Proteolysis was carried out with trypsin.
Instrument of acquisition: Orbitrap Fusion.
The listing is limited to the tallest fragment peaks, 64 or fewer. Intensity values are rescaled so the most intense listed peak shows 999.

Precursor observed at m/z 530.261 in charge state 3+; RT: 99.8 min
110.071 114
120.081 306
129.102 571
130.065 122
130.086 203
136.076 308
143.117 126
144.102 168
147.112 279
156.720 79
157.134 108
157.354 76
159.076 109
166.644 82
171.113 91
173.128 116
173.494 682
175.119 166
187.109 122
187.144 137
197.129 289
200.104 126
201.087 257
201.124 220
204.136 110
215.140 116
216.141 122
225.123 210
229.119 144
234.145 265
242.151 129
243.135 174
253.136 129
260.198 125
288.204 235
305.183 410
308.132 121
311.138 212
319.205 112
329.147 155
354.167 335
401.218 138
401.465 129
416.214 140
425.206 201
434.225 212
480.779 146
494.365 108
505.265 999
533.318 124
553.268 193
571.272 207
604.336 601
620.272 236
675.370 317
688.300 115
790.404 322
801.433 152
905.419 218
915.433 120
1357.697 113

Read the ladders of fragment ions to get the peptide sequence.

Given a precursor m/z of 530.261 and a charge of 3+, the neutral mass equals 1587.761 Da.

From a start of water plus a proton (19.018), the y ions read from the C-terminal end:
y1 147.112: +128.094 = K
y2 234.145: +87.033 = S
y3 305.183: +71.038 = A
y4 434.225: +129.042 = E
y5 505.265: +71.040 = A
y6 604.336: +99.071 = V
y7 675.370: +71.034 = A
y8 790.404: +115.034 = D
y9 905.419: +115.015 = D
Taking the last y ion from MH+ leaves 683.35 = an unread stretch

From a start of one proton (1.007), the b ions read from the N-terminal end:
b2 243.135: +242.128 = a gap consistent with E + L/I, or K + N
b ion 571.272: +328.137 = an unread stretch

Joining the ladders at b 571.272 and y 905.419: 113.08 = L/I

What the steps support is [gap 242.128][gap 328.137]LDDAVAEASK; they leave the rest open. Each L may be isoleucine.

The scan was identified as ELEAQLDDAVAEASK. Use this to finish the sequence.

- EL: calculated 242.127, observed 242.128
- EAQ: calculated 328.138, observed 328.137
Its calculated mass is 1587.763 Da, and the precursor gives 1587.761.

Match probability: 99%
Peak labels:
mz,ion
505.27,y5
604.34,y6
129.10,y1-H2O
305.18,y3
354.17,b3-H2O
790.40,y8
675.37,y7
147.11,y1
234.15,y2
201.09,EA internal
201.12,LD-CO internal
905.42,y9
311.14,EAQ-H2O internal
434.23,y4
225.12,b2-H2O
571.27,b5
130.09,y1-NH3
425.21,b4-H2O
553.27,b5-H2O
243.14,b2
329.15,EAQ internal
229.12,LD internal
416.21,y4-H2O
253.14,y5^2
242.15,QL internal
143.12,AV-CO internal
200.10,AQ internal
215.14,a2
159.08,AS internal
171.11,AV internal